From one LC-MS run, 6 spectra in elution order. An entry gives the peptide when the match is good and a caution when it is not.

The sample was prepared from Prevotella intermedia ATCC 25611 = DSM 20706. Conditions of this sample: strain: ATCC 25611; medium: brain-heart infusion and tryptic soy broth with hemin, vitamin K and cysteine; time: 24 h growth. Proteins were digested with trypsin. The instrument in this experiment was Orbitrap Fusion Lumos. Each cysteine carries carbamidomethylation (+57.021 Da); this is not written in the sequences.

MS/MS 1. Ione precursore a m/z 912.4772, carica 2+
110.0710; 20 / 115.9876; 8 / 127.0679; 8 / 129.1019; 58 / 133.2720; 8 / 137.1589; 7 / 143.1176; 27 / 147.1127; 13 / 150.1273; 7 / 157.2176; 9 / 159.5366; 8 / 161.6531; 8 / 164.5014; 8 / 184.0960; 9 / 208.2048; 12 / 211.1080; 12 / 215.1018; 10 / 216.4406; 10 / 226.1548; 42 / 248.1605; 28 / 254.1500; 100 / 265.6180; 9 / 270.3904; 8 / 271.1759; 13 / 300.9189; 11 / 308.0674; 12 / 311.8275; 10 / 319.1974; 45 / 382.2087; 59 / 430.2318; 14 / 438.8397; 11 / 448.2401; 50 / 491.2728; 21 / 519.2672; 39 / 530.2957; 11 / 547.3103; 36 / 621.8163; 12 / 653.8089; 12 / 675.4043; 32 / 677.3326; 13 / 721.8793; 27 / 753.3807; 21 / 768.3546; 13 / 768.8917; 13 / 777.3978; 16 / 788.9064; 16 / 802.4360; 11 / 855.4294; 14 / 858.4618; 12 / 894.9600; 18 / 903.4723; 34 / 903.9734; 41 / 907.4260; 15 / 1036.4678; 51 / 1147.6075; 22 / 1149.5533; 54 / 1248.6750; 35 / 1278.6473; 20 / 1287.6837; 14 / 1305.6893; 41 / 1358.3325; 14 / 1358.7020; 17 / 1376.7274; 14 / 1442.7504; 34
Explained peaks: y1 +K (147.11); y2 +T (248.16); y3 +A (319.20); y4 +E (448.24); y5 +V (547.31); y6 +K (675.40); y11 (1248.68); y12 +G (1305.69); y13 +H (1442.75); y13++ (721.88); b2 +[Delta:H(2)C(2)]-VQ (254.15); b3 +Q (382.21); b4 +H (519.27); b6 +GT (677.33); b8 +TE (907.43); b9 +E (1036.47); b10 +I (1149.55); b12 +KV (1376.73); b13++ +E (753.38); b14++ +A (788.91); y1-H2O (129.10); y4-H2O (430.23); y12-H2O (1287.68); y14-NH3++ (777.40); b12-H2O (1358.70); a2 (226.15); a4 (491.27); p-H2O++ (903.47); p-NH3++ (903.97); immonium H (110.07)
Assignment: [Delta:H(2)C(2)]-VQQHGTTEEIKVEATK
Match confidence: 0.90
Not ruled out: none in contention
Calculated monoisotopic mass: 1822.9425 Da
Share of listed intensity explained: 72%
Precursor neutral mass: 1822.940 Da

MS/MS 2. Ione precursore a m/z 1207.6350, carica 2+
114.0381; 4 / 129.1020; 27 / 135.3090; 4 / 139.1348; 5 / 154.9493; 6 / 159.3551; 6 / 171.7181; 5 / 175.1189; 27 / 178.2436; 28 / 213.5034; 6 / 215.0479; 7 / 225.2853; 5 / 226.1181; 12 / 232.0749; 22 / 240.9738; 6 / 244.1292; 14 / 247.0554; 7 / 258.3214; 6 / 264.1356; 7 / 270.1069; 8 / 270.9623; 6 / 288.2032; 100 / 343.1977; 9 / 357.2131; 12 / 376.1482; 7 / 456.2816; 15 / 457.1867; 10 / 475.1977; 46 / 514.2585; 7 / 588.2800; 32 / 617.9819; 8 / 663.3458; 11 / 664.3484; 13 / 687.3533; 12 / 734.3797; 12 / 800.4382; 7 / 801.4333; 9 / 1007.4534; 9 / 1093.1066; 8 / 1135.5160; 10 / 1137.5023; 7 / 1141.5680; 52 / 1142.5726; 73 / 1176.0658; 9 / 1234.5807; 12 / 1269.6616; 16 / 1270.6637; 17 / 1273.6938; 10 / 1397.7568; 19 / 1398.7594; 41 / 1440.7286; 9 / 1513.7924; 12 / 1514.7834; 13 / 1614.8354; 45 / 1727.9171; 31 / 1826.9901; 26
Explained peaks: y1 +R (175.12); y2 +I (288.20); y5 +PYD (663.35); y6 +A (734.38); y9 +PFY (1141.57); y10 +K (1269.66); y11 +K (1397.76); b2 +AC (232.07); b4 +KD (475.20); b5 +I (588.28); b6 +V (687.35); b7 +L (800.44); b4-H2O (457.19); KDI internal (357.21); PYD internal (376.15); KDIV internal (456.28); y5 iso1 (664.35); y9 iso1 (1142.57); y10 iso1 (1270.66); y11 iso1 (1398.76)
Assignment: ACKDIVLTDKKPFYAPYDIR with an M+1 precursor
Match confidence: 0.99
Not ruled out: none in contention
Calculated monoisotopic mass: 2412.2512 Da
Share of listed intensity explained: 58%
Precursor neutral mass: 2413.255 Da (M+1 peak)

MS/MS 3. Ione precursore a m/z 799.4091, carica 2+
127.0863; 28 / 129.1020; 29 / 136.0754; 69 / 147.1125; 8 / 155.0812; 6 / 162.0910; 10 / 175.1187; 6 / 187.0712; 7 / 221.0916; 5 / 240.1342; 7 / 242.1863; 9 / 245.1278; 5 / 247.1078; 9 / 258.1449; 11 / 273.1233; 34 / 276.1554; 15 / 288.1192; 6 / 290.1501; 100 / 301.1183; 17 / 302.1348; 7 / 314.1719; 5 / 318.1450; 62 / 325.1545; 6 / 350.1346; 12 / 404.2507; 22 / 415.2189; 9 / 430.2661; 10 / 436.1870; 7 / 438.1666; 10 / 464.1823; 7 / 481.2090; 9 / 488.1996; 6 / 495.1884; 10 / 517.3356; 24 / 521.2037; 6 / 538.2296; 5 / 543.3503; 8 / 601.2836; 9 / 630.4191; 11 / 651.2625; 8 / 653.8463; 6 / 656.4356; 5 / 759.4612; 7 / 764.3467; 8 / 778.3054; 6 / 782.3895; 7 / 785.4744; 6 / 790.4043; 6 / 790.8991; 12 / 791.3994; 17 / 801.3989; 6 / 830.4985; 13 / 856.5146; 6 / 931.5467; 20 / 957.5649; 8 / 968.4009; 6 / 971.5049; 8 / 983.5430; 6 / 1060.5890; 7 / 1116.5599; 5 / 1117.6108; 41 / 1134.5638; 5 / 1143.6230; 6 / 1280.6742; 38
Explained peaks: y1 +K (147.11); y2 +E (276.16); y3 +K (404.25); y4 +L (517.34); y5 +I (630.42); y6 +E (759.46); y7 +A (830.50); y8 +T (931.55); y9 +E (1060.59); y10 +G (1117.61); y11 +Y (1280.67); b1 +[Delta:H(2)C(2)]-Q (155.08); b2 +Y (318.15); b3 +Y (481.21); b4 +G (538.23); b8 (968.40); y1-H2O (129.10); y2-H2O (258.14); b2-NH3 (301.12); b3-NH3 (464.18); b4-NH3 (521.20); a1 (127.09); a2 (290.15); p-H2O++ (790.40); p-NH3++ (790.90); GE internal (187.07); YG internal (221.09); LK internal (242.19); GET internal (288.12); ETA internal (302.13); AEI internal (314.17); YGE internal (350.13); TAEI internal (415.22); immonium Y (136.08); p-NH3++ iso1 (791.40)
Assignment: [Delta:H(2)C(2)]-QYYGETAEILKEK
Match confidence: 0.80
Not ruled out: none in contention
Precursor neutral mass: 1596.804 Da

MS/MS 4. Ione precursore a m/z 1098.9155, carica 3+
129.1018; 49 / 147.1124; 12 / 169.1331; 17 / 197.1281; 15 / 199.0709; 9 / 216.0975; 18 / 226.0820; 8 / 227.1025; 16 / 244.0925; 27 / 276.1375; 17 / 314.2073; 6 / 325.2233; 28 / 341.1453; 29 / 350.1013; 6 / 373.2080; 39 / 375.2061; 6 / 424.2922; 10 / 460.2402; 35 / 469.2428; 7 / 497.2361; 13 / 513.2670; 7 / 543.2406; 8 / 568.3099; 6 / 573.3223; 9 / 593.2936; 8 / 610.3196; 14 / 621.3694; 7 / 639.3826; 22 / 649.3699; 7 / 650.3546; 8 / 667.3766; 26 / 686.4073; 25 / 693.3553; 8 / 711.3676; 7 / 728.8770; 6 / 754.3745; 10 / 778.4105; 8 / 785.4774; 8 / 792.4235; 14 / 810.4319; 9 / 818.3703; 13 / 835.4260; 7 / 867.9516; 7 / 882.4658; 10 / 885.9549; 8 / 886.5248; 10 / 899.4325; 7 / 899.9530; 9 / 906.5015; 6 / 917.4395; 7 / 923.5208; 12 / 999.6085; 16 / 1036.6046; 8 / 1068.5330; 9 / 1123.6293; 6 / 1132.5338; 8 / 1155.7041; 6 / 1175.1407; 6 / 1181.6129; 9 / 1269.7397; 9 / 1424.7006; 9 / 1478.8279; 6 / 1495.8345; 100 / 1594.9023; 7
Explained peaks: y1 +K (147.11); y3 +PE (373.21); y4 +S (460.24); y5 +I (573.32); y6 +L (686.41); y7 +V (785.48); y8 +T (886.52); y9 +L (999.61); y11 +GV (1155.70); y12 +N (1269.74); y14 +PE (1495.83); y15 +V (1594.90); b2 +NE (244.09); b3 +P (341.15); b5 +VK (568.31); b6 +V (667.38); b8 +NT (882.47); b14 (1424.70); b17++ +M[Oxidation]KV (899.95); y1-H2O (129.10); b2-H2O (226.08); b6-H2O (649.37); b6-NH3 (650.35); a2 (216.10); a6 (639.38); PV-CO internal (169.13); PV internal (197.13); EP internal (227.10); M[Oxidation]K internal (276.14); VLT internal (314.21); PVK internal (325.22); SDM[Oxidation] internal (350.10); M[Oxidation]KV internal (375.21); PVKV internal (424.29); PENGV internal (497.24); PGSVSD internal (543.24); PENGVL internal (610.32)
Assignment: NEPVKVNTPGSVSDM[Oxidation]KVPENGVLTVLISPEK with an M+1 precursor
Match confidence: 0.85
Not ruled out: NEPVKVNTP[Oxidation]GSVSDMKVPENGVLTVLISPEK with an M+1 precursor - 0.10
Localization is not certain.
Calculated monoisotopic mass: 3292.7225 Da
Share of listed intensity explained: 75%
Precursor neutral mass: 3293.725 Da (M+1 peak)

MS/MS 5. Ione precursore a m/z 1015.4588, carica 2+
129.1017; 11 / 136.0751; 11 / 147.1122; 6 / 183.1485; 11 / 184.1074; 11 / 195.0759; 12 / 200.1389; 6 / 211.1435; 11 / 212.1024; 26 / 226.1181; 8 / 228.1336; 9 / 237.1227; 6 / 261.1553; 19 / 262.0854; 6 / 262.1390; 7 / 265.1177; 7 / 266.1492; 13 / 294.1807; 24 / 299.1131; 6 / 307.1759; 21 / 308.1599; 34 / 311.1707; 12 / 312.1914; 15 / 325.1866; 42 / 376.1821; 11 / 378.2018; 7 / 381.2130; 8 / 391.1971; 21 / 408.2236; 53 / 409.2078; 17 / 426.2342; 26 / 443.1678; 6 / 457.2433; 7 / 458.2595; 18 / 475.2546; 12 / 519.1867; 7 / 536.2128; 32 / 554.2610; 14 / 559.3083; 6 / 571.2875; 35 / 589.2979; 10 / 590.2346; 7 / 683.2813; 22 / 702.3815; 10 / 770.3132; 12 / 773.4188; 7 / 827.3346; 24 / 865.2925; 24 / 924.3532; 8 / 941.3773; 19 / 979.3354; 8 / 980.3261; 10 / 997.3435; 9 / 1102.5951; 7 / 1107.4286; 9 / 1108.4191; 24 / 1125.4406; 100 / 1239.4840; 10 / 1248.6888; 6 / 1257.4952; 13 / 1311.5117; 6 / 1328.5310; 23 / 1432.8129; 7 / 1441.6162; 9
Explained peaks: y1 +K (147.11); y2 +N (261.16); y3 +D (376.18); y4 +C (536.21); y5 +F (683.28); y6 +S (770.31); y7 +G (827.33); y8 +N (941.38); y10 +NW[Oxidation] (1257.50); y11 +A (1328.53); y12 +I (1441.62); b2 +NP (212.10); b3 +L (325.19); b4 +T (426.23); b5 +Y (589.30); b6 +I (702.38); b7 +A (773.42); y1-H2O (129.10); y4-NH3 (519.19); y8-NH3 (924.35); y9-H2O (1125.44); y10-H2O (1239.48); y11-NH3 (1311.51); b2-NH3 (195.08); b3-H2O (307.18); b3-NH3 (308.16); b4-H2O (408.22); b4-NH3 (409.21); b5-H2O (571.29); a2 (184.11); PL-CO internal (183.15); PL internal (211.14); TY-CO internal (237.12); TY internal (265.12); PLT-H2O internal (294.18); PLT internal (312.19); LTY internal (378.20); PLTY internal (475.25); immonium Y (136.08)
Assignment: NPLTYIANW[Oxidation]NGSFCDNK
Match confidence: 0.75
Not ruled out: none in contention
Precursor neutral mass: 2028.903 Da

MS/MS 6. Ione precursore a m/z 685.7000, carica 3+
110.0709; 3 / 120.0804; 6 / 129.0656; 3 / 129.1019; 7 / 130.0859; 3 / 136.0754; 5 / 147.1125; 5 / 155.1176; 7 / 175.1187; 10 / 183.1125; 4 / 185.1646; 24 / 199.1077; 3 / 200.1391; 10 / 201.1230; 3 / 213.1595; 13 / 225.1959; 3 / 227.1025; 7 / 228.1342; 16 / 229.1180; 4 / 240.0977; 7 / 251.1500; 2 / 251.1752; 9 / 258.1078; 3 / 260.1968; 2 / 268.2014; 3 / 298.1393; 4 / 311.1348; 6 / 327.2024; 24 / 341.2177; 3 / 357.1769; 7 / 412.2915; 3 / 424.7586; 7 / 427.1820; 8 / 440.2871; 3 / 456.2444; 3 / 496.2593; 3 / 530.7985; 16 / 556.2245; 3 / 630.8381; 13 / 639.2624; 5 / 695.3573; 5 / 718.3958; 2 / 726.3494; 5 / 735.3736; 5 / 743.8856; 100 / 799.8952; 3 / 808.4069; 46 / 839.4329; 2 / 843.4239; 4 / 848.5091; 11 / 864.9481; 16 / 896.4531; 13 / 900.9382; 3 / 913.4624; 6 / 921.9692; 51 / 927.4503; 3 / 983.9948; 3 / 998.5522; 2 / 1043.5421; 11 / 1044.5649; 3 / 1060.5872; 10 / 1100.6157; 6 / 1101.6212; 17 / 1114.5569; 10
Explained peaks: nothing assigned
Assignment: unassigned
Precursor neutral mass: 2054.078 Da